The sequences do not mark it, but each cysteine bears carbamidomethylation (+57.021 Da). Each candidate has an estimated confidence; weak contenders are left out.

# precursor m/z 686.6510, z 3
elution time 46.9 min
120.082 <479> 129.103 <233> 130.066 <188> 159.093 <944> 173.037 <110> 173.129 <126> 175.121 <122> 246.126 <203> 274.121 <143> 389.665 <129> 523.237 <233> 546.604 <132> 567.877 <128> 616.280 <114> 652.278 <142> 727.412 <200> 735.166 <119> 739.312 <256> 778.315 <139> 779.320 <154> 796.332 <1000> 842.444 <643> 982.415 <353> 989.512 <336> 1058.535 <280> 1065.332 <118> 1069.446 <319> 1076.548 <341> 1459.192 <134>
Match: ALRLDTGN(+0.98)FSWGSECSTR - 0.95
Elemental formula: C86H132N26O31S; Calculated mass: 2056.9273 Da; Error: +1.9 ppm; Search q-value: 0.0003
Assignments:
796.332,y7
159.093,immonium W
842.444,b8
120.082,immonium F
982.415,y8
1076.548,b10
989.512,b9
1069.446,y9
1058.535,b10-H2O
739.312,y6
523.237,y4
246.126,int(SW-CO)
727.412,b7
274.121,int(SW)
652.278,y5
778.315,y7-H2O
389.665,y7-H2O²⁺
175.121,y1

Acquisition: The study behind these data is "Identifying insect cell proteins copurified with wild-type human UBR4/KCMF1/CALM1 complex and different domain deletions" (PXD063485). Source organism: Trichoplusia ni. Complexes overexpressed in High Five cells, purified by HisTrap and size-exclusion chromatography; in-solution urea denaturation, DTT/IAA, digestion with trypsin, LysC or AspN (semi-specific N-terminal search); Orbitrap Exploris 480. Sample details: strain: High Five cells; material: purified recombinant human UBR4/KCMF1/CALM1 complex with copurified insect proteins; extract: HisTrap affinity and size-exclusion purification. Protease for the digest: trypsin. Recorded with HCD fragmentation (instrument: Orbitrap Exploris 480).